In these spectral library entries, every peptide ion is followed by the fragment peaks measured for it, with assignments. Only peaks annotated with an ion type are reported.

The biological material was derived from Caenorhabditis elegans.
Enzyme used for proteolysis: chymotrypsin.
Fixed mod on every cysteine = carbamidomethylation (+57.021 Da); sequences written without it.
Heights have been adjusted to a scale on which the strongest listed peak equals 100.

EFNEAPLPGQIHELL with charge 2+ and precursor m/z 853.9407
• 183.149;14% int(PL-CO)
• 201.087;7% int(EA)
• 211.144;6% int(PL)
• 216.098;9% int(NE-CO)
• 226.082;17% int(NE-H2O)
• 244.093;67% int(NE)
• 249.123;31% a2+
• 251.150;9% int(IH)
• 259.108;34% b2-H2O+
• 262.119;10% int(FN)
• 267.109;29% int(HE)
• 277.119;12% b2+
• 283.140;47% int(PGQ)
• 297.119;26% int(NEA-H2O)
• 315.130;44% int(NEA)
• 362.182;10% int(IHE-H2O)
• 373.151;54% b3-H2O+
• 380.194;22% int(IHE)
• 391.161;23% b3+
• 396.224;20% y7-H2O++
• 462.201;7% int(FNEA)
• 493.277;26% y4-H2O+
• 502.195;25% b4-H2O+
• 511.288;37% y4+
• 520.204;12% b4+
• 533.283;31% int(PGQIH)
• 573.230;7% b5-H2O+
• 591.241;6% b5+
• 606.361;17% y5-H2O+
• 624.373;11% y5+
• 662.326;55% int(PGQIHE)
• 809.451;5% y7+
• 888.496;14% y8-H2O+
• 906.506;100% y8+
• 1019.588;7% y9+
• 1098.630;5% y10-H2O+
• 1116.640;50% y10+
• 1187.678;11% y11+
Est. probability: 99%

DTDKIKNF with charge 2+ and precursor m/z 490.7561
• 120.081;85% Imm-F
• 166.087;53% y1+
• 189.087;100% a2+
• 199.072;45% b2-H2O+
• 217.082;41% b2+
• 242.187;24% int(KI)
• 244.130;63% int(DK)
• 263.103;34% y2-NH3+
• 280.130;31% y2+
• 314.099;18% b3-H2O+
• 332.109;11% b3+
• 356.230;10% int(IKN)
• 357.214;36% int(DKI)
• 382.719;11% y6++
• 391.198;16% y3-NH3+
• 442.194;17% b4-H2O+
• 460.204;30% b4+
• 485.309;18% int(DKIK)
• 521.309;19% y4+
• 555.279;34% b5-H2O+
• 573.288;68% b5+
• 632.378;16% y5-NH3+
• 649.404;19% y5+
• 701.385;14% b6+
• 747.404;16% y6-NH3+
• 764.430;25% y6+
• 797.416;21% b7-H2O+
• 848.453;24% y7-NH3+
• 865.480;21% y7+
Est. probability: 99%

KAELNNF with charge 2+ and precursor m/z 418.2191
• 101.107;4% a1+
• 120.081;100% Imm-F
• 166.087;44% y1+
• 182.129;10% b2-H2O+
• 200.140;23% b2+
• 213.124;12% b4-NH3++
• 215.139;7% int(EL-CO)
• 225.124;9% int(EL-H2O)
• 228.135;6% int(LN)
• 229.094;4% int(NN)
• 243.134;4% int(EL)
• 263.103;9% y2-NH3+
• 280.130;5% y2+
• 301.188;4% a3+
• 311.172;32% b3-H2O+
• 314.172;5% int(AEL)
• 329.182;54% b3+
• 414.272;17% a4+
• 424.257;11% b4-H2O+
• 442.267;29% b4+
• 539.284;19% b5-NH3+
• 556.311;8% b5+
• 653.327;10% b6-NH3+
• 670.353;4% b6+
Est. probability: 95%